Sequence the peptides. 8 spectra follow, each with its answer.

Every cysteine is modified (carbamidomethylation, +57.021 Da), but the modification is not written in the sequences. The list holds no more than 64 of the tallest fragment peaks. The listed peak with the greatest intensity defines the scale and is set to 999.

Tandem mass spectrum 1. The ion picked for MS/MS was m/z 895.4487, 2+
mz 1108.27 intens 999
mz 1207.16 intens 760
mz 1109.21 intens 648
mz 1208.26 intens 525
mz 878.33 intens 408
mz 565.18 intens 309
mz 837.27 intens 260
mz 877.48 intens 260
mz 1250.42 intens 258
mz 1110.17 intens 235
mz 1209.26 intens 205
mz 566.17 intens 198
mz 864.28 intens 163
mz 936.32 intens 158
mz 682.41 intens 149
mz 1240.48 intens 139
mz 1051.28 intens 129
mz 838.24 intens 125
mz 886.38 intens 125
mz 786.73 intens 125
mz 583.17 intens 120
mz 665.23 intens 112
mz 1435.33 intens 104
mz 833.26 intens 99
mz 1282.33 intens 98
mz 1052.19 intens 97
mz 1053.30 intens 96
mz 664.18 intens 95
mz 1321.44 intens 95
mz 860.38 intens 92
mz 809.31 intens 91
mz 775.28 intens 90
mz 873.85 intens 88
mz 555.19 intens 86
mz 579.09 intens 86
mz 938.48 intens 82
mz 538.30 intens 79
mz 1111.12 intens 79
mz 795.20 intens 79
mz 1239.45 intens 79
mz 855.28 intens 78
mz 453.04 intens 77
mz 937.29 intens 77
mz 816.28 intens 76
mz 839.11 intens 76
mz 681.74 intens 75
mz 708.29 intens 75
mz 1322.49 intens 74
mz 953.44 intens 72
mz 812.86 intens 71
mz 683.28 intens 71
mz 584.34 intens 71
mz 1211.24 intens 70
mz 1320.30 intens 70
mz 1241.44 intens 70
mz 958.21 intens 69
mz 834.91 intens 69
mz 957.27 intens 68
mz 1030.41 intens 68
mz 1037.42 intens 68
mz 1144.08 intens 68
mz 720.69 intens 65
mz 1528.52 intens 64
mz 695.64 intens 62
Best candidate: ELLNIVGDVEEAM(+15.99)VDK
Reliability: 99%
Fragment matches: 453.04 = b4-NH3, 555.19 = a5, 565.18 = b5-H2O, 579.09 = y5, 583.17 = b5, 664.18 = b6-H2O, 665.23 = b6-NH3, 682.41 = b6, 683.28 = b6+i, 708.29 = y6, 837.27 = y7, 838.24 = y7+i, 886.38 = p-H2O(2+), 936.32 = y8, 937.29 = y8+i, 953.44 = b9, 1051.28 = y9, 1052.19 = y9+i, 1108.27 = y10, 1109.21 = y10+i, 1207.16 = y11, 1208.26 = y11+i, 1282.33 = b12, 1320.30 = y12, 1528.52 = b14

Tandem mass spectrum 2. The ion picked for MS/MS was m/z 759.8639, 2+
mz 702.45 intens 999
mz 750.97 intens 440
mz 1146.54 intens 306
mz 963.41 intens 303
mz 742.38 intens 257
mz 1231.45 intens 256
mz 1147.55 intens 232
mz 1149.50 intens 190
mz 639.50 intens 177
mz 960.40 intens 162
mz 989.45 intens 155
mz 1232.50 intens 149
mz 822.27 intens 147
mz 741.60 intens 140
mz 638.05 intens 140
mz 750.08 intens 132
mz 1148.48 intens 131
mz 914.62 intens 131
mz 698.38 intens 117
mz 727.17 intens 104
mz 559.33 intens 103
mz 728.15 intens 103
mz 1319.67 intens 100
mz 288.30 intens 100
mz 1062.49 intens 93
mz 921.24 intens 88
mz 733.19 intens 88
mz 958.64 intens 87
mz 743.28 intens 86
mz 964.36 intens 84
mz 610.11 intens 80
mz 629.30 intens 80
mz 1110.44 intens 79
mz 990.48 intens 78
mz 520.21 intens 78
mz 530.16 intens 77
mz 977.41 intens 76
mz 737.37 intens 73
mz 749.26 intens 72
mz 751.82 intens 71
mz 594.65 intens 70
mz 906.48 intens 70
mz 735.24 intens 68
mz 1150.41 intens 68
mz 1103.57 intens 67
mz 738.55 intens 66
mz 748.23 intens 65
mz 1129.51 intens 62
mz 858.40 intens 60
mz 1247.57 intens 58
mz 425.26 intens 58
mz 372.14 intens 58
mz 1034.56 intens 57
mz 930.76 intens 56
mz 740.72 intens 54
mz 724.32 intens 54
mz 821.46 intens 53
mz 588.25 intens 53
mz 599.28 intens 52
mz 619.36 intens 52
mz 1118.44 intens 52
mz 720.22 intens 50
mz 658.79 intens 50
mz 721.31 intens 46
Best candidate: DREEMVAEAAELR
Reliability: 99%
Fragment matches: 288.30 = y2, 530.16 = b4, 559.33 = y5, 702.45 = y12(2+), 742.38 = y7-NH3 or b6-H2O, 750.97 = p-H2O(2+), 858.40 = y8, 960.40 = b8, 989.45 = y9, 990.48 = y9+i, 1118.44 = y10, 1231.45 = b11, 1232.50 = b11+i, 1247.57 = y11

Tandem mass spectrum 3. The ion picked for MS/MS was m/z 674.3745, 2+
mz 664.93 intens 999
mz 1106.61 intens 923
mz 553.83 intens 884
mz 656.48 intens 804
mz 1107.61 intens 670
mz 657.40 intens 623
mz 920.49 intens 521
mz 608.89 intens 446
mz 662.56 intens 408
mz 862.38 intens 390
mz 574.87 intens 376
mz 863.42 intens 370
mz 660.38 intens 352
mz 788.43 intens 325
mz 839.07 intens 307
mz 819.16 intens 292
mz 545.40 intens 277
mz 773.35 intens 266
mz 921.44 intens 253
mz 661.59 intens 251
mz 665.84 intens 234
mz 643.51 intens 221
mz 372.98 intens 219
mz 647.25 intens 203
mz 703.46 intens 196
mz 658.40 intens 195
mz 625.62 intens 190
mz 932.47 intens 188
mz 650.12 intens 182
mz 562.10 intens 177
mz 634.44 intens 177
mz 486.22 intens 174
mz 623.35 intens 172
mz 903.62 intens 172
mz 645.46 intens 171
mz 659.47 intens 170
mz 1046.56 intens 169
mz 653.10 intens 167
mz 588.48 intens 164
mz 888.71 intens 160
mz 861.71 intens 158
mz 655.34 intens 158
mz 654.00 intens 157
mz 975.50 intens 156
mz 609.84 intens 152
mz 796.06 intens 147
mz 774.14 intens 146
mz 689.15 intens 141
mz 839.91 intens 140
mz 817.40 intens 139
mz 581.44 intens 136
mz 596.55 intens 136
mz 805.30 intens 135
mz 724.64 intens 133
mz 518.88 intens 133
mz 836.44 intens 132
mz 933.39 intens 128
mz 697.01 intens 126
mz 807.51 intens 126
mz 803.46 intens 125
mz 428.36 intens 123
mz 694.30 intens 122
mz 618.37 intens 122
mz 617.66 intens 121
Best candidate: LQWFLDEIKR
Reliability: 99%
Fragment matches: 428.36 = b3, 545.40 = y4, 553.83 = y8(2+), 660.38 = y5, 773.35 = y6, 803.46 = b6, 920.49 = y7, 921.44 = y7+i, 932.47 = b7, 933.39 = b7+i, 1106.61 = y8, 1107.61 = y8+i

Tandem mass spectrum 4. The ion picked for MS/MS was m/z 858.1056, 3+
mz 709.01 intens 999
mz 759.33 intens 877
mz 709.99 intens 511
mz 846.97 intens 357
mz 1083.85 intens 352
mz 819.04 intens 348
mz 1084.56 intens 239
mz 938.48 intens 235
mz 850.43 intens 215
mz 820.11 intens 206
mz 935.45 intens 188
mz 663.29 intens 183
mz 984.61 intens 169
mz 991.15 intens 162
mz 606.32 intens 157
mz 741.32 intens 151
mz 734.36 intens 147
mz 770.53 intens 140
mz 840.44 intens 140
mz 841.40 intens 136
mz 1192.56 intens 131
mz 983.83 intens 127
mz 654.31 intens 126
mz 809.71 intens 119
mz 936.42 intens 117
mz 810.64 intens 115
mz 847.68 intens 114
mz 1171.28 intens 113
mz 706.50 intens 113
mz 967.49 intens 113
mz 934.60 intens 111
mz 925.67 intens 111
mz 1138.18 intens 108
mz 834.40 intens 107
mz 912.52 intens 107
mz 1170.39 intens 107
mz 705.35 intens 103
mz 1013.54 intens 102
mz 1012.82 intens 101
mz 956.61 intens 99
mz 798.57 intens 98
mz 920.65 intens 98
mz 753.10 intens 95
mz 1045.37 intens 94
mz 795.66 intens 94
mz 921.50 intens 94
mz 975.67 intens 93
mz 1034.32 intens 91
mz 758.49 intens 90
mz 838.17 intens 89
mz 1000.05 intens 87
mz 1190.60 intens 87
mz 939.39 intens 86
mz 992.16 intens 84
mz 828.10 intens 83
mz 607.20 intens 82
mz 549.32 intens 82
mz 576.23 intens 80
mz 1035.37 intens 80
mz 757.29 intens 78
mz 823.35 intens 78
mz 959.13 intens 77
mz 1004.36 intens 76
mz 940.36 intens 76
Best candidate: GSVYPM(+15.99)VPGHEIVGVVTEVGSEVSK
Reliability: 85%
Lower-ranked matches: none of these 15%
Fragment matches: 549.32 = y5, 606.32 = y6, 607.20 = y6+i, 705.35 = y7, 757.29 = y15-H2O(2+), 834.40 = y8, 934.60 = b18(2+), 935.45 = y9, 936.42 = y9+i, 1012.82 = b20(2+), 1083.85 = y21(2+), 1170.39 = b11 or b23(2+), 1190.60 = y12

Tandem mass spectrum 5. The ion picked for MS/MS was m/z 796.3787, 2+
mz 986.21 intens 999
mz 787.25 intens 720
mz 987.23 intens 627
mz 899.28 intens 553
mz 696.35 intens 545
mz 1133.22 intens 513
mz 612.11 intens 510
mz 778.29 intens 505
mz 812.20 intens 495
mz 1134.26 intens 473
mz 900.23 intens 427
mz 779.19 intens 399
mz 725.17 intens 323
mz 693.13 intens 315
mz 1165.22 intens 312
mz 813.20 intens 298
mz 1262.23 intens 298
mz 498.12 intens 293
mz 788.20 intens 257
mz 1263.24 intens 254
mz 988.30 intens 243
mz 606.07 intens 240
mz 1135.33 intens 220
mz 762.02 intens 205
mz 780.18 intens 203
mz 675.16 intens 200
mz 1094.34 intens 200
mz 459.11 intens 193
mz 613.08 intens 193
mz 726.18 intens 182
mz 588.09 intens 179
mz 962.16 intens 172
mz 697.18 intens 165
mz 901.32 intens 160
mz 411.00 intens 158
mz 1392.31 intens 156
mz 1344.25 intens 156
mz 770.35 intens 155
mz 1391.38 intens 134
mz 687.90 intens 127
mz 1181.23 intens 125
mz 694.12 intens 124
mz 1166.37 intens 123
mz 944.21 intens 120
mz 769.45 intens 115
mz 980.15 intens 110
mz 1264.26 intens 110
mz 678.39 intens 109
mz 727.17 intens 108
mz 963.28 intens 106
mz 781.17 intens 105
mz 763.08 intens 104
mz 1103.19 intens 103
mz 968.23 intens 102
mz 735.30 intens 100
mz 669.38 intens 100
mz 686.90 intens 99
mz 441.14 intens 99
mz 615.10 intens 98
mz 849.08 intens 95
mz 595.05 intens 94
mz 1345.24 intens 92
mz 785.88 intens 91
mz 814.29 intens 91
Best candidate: SIEEFSSSLNSYTK
Reliability: 99%
Fragment matches: 411.00 = y3, 441.14 = y8-H2O(2+) or b4-H2O, 459.11 = b4, 498.12 = y4, 588.09 = b5-H2O, 595.05 = y5-NH3, 606.07 = b5, 612.11 = y5, 613.08 = y5+i, 675.16 = b6-H2O, 693.13 = b6, 694.12 = b6+i, 696.35 = y12(2+), 725.17 = y6, 726.18 = y6+i, 787.25 = p-H2O(2+), 812.20 = y7, 813.20 = y7+i, 849.08 = b8-H2O, 899.28 = y8, 962.16 = b9-H2O, 963.28 = b9-H2O+i, 968.23 = y9-H2O, 980.15 = b9, 986.21 = y9, 987.23 = y9+i, 1094.34 = b10, 1133.22 = y10, 1181.23 = b11, 1391.38 = y12

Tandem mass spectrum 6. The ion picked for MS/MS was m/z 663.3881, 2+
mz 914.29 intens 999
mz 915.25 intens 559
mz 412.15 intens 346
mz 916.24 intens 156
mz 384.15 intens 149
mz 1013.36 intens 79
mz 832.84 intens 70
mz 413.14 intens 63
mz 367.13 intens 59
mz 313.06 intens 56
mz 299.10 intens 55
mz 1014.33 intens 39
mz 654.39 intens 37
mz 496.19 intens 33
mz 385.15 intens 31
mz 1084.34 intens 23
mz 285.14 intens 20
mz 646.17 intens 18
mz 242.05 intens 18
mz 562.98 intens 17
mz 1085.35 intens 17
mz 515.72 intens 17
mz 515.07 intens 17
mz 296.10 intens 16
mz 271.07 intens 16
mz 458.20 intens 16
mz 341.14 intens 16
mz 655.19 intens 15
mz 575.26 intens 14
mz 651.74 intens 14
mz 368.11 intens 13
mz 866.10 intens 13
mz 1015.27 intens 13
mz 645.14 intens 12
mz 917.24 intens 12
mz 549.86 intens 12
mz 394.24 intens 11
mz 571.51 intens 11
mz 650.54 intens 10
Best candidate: LGAAVPEIDLSLK
Reliability: 90%
Fragment matches: 313.06 = b4, 384.15 = a5, 412.15 = b5, 413.14 = b5+i, 654.39 = p-H2O(2+), 914.29 = y8, 915.25 = y8+i, 1013.36 = y9, 1014.33 = y9+i, 1084.34 = y10, 1085.35 = y10+i

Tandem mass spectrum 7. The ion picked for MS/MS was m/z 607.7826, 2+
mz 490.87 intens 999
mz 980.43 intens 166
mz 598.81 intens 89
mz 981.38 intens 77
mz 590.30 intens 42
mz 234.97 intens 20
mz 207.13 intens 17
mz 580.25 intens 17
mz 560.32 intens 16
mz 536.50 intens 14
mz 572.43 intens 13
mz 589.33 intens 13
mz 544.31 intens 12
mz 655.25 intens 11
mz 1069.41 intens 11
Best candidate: AYPEVSEEYK
Reliability: 90%
Fragment matches: 207.13 = a2, 490.87 = y8(2+), 560.32 = b5, 598.81 = p-H2O(2+), 980.43 = y8, 981.38 = y8+i

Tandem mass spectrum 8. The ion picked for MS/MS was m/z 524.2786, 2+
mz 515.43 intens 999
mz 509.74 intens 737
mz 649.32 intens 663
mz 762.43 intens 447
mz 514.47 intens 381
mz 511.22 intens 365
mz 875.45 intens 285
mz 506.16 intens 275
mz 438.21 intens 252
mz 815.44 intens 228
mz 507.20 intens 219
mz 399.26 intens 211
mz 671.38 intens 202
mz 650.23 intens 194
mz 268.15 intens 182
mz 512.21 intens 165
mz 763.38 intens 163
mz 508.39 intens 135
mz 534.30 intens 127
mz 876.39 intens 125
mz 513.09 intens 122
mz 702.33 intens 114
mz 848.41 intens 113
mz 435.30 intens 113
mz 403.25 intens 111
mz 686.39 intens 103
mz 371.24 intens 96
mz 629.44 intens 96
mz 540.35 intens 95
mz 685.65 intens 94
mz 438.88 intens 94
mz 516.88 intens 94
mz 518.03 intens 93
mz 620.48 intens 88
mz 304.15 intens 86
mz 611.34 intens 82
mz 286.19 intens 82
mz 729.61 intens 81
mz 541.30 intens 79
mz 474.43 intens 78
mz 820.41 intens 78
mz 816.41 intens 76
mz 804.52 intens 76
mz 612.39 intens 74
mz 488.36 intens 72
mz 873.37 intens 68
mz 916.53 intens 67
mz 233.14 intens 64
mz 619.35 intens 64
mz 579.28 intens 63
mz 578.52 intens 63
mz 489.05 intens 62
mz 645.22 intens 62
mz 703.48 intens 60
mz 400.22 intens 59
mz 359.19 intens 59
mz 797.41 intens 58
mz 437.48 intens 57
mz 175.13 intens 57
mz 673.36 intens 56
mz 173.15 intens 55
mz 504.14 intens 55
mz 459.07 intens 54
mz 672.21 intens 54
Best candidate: ATLLDMVER
Reliability: 99%
Fragment matches: 173.15 = b2, 175.13 = y1, 268.15 = b3-H2O, 286.19 = b3, 304.15 = y2, 399.26 = b4, 400.22 = b4+i, 403.25 = y3, 438.21 = y7(2+), 514.47 = b5, 515.43 = p-H2O(2+), 534.30 = y4, 645.22 = b6, 649.32 = y5, 650.23 = y5+i, 762.43 = y6, 763.38 = y6+i, 873.37 = b8, 875.45 = y7, 876.39 = y7+i

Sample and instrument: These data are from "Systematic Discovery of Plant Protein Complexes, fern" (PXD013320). The biological source of the sample is Ceratopteris richardii. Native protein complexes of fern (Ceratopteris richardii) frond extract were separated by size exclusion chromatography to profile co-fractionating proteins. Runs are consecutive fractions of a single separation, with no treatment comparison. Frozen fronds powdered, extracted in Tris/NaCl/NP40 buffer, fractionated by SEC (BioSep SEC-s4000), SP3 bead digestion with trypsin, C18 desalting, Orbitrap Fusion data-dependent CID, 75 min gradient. Cleavage enzyme: trypsin. The peptides were measured on Orbitrap Fusion. Fragment m/z values are accurate only to about 0.5.